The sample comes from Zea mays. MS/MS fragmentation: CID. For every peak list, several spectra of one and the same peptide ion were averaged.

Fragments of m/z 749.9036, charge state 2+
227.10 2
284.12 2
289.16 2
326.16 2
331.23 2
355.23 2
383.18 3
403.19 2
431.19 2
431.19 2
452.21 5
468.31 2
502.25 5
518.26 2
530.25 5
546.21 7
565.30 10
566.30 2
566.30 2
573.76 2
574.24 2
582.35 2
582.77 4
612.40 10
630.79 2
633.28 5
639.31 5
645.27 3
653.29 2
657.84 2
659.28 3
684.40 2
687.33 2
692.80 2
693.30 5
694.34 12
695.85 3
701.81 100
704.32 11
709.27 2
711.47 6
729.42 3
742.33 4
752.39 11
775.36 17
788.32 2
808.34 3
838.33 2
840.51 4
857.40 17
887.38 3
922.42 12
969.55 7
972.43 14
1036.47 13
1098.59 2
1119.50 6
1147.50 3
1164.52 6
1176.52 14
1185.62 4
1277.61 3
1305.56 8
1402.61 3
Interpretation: LAESEEEVPLALAK, probability 0.90
Formula: C66H111N15O24
Bonds covered: 8 of 13
Order taken from the database: L1-A2, P9-A11, L12-K14
Fragment assignments: y(3) at 331.23, y(6) at 612.40, y(7) at 711.47, y(8) at 840.51, y(9) at 969.55, y(10) at 1098.59, y(11) at 1185.62, y(12)^2 at 657.84, b(5) at 530.25, b(6) at 659.28, b(7) at 788.32, b(8) at 887.38, b(4)-18 at 383.18